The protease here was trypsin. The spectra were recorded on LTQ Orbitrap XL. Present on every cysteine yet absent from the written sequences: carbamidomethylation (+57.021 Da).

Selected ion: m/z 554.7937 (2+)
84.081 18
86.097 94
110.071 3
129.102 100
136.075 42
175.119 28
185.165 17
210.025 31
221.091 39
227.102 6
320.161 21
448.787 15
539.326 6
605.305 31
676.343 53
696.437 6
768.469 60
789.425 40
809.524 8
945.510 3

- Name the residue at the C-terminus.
  Arginine, R.

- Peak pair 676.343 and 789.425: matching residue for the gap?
  The step is 113.082; leucine or isoleucine (L/I) has residue mass 113.084 and matches it.

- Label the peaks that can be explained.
  y1 +R 175.119
y5 605.305
y6 +A 676.343
y7 +I 789.425
y9 +GV 945.510
b2 +YG 221.091
b3 +V 320.161
L/I immonium 86.097
Y immonium 136.075

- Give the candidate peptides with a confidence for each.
  YGVIAGEMIR - confident, 99%

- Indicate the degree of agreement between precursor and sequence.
  We calculate m/z 554.7946, so the error is -1.6 ppm.

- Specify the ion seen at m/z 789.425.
  The identity of the m/z 789.425 peak is y7: the last 7 residues (IAGEMIR), charge 1+.

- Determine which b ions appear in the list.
  b2 and b3.

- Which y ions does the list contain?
  y1, y5, y6, y7 and y9.